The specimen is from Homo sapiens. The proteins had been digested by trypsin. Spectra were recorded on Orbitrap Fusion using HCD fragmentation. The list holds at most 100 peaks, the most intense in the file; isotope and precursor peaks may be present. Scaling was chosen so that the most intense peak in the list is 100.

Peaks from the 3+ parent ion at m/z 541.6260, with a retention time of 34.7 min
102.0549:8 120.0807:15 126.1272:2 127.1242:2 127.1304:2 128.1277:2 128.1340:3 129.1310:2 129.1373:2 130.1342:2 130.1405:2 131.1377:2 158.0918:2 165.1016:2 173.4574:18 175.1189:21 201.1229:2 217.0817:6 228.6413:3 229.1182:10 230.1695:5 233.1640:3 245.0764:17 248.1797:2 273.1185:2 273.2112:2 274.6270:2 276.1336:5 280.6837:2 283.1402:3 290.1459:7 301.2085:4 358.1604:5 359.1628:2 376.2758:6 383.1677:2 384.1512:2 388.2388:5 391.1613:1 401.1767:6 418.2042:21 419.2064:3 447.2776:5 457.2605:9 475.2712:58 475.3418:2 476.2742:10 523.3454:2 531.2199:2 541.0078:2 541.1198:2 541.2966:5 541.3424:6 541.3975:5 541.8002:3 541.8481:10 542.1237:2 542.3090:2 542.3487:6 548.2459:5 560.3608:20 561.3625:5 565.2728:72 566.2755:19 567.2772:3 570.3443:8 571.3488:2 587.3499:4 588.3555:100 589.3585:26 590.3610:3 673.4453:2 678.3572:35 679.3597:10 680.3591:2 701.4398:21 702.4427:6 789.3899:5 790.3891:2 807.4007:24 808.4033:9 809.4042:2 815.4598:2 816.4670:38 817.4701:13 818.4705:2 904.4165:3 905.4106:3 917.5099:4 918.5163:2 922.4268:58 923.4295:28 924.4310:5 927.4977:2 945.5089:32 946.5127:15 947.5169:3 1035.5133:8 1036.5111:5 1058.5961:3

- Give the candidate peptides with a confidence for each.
  [+229.1629]-ASSIIDELFQDR
Confidence: 99%

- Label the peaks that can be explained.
  588.3555 b4, 565.2728 y4, 475.2712 b3, 922.4268 y7, 816.4670 b6, 678.3572 y5, 945.5089 b7, 923.4295 y7 iso1, 589.3585 b4 iso1, 807.4007 y6, 418.2042 y3, 175.1189 y1, 701.4398 b5, 560.3608 a4, 566.2755 y4 iso1, 245.0764 DE internal, 946.5127 b7 iso1, 120.0807 imm F, 817.4701 b6 iso1, 229.1182 ID internal, 679.3597 y5 iso1, 476.2742 b3 iso1, 808.4033 y6 iso1, 457.2605 b3-18, 570.3443 b4-18, 1035.5133 y8, 102.0549 imm E, 290.1459 y2, 702.4427 b5 iso1, 217.0817 DE-28 internal, 401.1767 y3-17, 789.3899 y6-18, 924.4310 y7 iso2, 358.1604 IDE internal, 447.2776 a3, 388.2388 b2, 276.1336 FQ internal, 548.2459 y4-17, 1036.5111 y8 iso1, 230.1695 intact tag, 561.3625 a4 iso1, 917.5099 a7, 301.2085 b1, 904.4165 y7-18, 1058.5961 b8, 419.2064 y3 iso1, 947.5169 b7 iso2, 567.2772 y4 iso2, 590.3610 b4 iso2, 283.1402 y4^2+, 128.1340 reporter ion, 126.1272 reporter ion, 128.1277 reporter ion, 129.1310 reporter ion, 818.4705 b6 iso2, 680.3591 y5 iso2, 273.1185 y2-17, 790.3891 y6-18 iso1, 158.0918 y1-17, 130.1342 reporter ion, 673.4453 a5, 571.3488 b4-18 iso1, 809.4042 y6 iso2, 131.1377 reporter ion, 127.1304 reporter ion, 918.5163 a7 iso1, 129.1373 reporter ion, 127.1242 reporter ion, 130.1405 reporter ion, 201.1229 SI internal, 359.1628 IDE internal iso1, 927.4977 b7-18, 273.2112 a1, 274.6270 y4-17^2+, 391.1613 FQD internal